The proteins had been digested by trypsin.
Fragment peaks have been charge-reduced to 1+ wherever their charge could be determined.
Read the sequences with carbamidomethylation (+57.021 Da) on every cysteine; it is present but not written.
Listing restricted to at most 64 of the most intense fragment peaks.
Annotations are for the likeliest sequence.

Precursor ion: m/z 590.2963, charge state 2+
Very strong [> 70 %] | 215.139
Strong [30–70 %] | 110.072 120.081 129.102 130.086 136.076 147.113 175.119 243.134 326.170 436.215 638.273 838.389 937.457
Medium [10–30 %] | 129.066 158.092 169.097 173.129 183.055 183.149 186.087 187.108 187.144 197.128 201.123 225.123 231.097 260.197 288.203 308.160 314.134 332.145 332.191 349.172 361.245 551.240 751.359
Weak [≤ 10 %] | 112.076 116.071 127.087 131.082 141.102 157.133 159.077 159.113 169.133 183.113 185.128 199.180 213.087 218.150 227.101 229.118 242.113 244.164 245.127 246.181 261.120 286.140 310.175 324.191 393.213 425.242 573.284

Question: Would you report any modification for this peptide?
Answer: No modifications to list.

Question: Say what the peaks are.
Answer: y1 (175.119), y4 (436.215), y5 (551.240), y6 (638.273), y7 (751.359), y8 (838.389), y9 (937.457), b2 (243.134), y1-17 (158.092), y2-17 (245.127), b2-18 (225.123), b3-18 (324.191), a2 (215.139)

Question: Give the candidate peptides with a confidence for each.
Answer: EIVSLSDSSSR - 0.99

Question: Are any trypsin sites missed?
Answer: There are none.